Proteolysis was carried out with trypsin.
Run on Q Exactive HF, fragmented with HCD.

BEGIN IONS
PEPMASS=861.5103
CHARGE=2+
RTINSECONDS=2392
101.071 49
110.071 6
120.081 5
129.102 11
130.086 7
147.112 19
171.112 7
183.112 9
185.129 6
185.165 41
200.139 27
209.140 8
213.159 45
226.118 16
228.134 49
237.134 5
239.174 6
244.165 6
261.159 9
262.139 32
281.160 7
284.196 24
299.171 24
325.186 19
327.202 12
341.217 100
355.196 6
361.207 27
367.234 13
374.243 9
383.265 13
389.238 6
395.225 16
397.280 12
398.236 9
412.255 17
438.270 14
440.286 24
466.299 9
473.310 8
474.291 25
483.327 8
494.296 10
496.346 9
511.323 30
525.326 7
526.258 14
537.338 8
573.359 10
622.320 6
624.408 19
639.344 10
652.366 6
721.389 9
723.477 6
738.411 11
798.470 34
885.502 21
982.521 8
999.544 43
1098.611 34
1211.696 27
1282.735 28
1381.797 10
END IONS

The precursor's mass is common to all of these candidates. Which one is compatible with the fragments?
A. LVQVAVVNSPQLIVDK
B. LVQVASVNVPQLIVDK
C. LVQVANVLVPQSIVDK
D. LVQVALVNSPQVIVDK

The answer is LVQVALVNSPQVIVDK, option D. The counts of b and y ions that match are 11 for A, 11 for B, 12 for C and 18 for D.

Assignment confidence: 99%
Peak labels: 101.071 imm(Q) | 129.102 y1-H2O | 130.086 y1-NH3 | 147.112 y1 | 171.112 internal VA | 185.129 internal AL | 185.165 a2 | 200.139 internal VQ-CO | 213.159 b2 | 226.118 internal PQ | 228.134 internal VQ | 262.139 y2 | 284.196 internal VAL | 299.171 internal QVA | 325.186 internal PQV | 327.202 internal VQV | 341.217 b3 | 361.207 y3 | 383.265 internal VALV | 398.236 internal VQVA | 412.255 internal QVAL | 438.270 internal PQVI | 440.286 b4 | 474.291 y4 | 483.327 a5 | 494.296 b5-NH3 | 511.323 b5 | 537.338 internal PQVIV | 573.359 y5 | 624.408 b6 | 652.366 internal PQVIVD | 723.477 b7 | 798.470 y7 | 885.502 y8 | 982.521 y9-NH3 | 999.544 y9 | 1098.611 y10 | 1211.696 y11 | 1282.735 y12 | 1381.797 y13